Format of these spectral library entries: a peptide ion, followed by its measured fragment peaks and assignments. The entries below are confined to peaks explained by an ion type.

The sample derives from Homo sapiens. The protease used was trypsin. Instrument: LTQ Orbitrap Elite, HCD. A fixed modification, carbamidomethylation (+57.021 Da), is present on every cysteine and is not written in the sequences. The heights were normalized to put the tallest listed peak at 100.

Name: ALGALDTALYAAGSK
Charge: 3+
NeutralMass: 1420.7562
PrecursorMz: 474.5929
129.102;13 = y1-H2O+
136.075;65 = immonium Y
147.112;14 = y1+
157.133;85 = a2+
185.128;27 = b2+
234.145;10 = y2+
235.108;13 = int. YA
242.149;20 = b3+
291.167;40 = y3+
313.187;15 = b4+
348.188;10 = int. ALY
357.174;11 = int. GALD
362.204;48 = y4+
426.266;11 = b5+
433.241;77 = y5+
596.304;100 = y6+
624.339;9 = b7-H2O+
642.342;15 = b7+
695.372;10 = b8-H2O+
709.390;38 = y7+
713.381;9 = b8+
780.417;11 = y8+
Assignment confidence: very high, 99%